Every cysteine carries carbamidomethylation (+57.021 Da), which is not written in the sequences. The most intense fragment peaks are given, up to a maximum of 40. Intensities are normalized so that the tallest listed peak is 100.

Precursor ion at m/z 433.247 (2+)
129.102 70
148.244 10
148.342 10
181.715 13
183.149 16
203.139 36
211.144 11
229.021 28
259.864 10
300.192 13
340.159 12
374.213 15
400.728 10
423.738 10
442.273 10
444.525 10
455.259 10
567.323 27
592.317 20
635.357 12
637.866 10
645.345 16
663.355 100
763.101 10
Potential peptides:
* KHASPAALA | 90%
Monoisotopic mass: 864.4818 Da | Explained intensity: 37% | Bonds covered: 3 of 8 | Source protein: Copine-4 (CPNE4, Q96A23) | Species: Homo sapiens
Ions assigned: 203.139 -> y(2) +LA; 442.273 -> y(5) +PAA; 592.317 -> b(6); 663.355 -> b(7) +A; 645.345 -> b(7)-H2O

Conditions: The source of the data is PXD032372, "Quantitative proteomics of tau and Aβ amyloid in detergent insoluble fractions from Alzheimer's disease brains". Organism: Homo sapiens. Protease used: Lys-N. Instrument: Orbitrap Eclipse; fragmentation: HCD.